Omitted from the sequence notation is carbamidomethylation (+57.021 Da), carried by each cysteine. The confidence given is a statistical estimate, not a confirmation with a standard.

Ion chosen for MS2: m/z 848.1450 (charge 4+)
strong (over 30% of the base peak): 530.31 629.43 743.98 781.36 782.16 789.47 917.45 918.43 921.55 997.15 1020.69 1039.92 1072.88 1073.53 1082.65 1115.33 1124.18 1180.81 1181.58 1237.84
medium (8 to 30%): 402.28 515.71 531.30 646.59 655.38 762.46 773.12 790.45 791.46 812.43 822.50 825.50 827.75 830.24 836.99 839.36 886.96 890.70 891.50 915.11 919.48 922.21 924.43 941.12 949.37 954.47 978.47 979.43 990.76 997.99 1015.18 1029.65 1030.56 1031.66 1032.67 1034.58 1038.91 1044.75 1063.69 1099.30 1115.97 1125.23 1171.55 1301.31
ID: YNCVEKAESIDECDNKFGSILQCVQAGVR [high]
Mods: only the fixed ones; Elemental formula: C141H225N41O50S3; Calculated monoisotopic mass: 3388.5486 Da; Precursor error: +0.7 ppm; Share of listed intensity explained: 41%; Cleavages seen: 11 of 28; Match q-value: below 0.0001; Residues the ladder does not order: Y1-D11, E12-K16, F17-S19, G27-V28
What each peak is: y4 402.28, y5 530.31, y6 629.43, y7 789.47, y8 917.45, y9 1030.56, b11²⁺ 655.38, b16²⁺ 978.47, b19²⁺ 1124.18, b20²⁺ 1180.81, b22²⁺ 1301.31, b25³⁺ 997.15, b26³⁺ 1020.69, b28³⁺ 1072.88, y14-H2O²⁺ 773.12, b20-H2O²⁺ 1171.55, y5 13C 531.30, y7 13C 790.45, y9 13C 1031.66

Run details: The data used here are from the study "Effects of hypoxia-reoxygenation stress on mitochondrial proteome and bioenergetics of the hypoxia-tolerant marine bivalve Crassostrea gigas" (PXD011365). The sample was taken from Magallana gigas. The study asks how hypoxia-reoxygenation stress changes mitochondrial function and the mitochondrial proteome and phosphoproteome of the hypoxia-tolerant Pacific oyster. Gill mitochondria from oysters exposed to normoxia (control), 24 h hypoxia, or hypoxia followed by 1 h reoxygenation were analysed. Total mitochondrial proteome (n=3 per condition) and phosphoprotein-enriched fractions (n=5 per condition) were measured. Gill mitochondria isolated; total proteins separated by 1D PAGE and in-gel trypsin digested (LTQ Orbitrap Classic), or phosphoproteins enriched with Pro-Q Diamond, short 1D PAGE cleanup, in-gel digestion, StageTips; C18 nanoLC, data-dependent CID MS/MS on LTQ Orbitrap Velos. Sample details: material: gill mitochondria; extract: phosphoprotein-enriched mitochondrial proteins. Digestion protease: trypsin. Expect fragment mass errors of up to 0.5 m/z.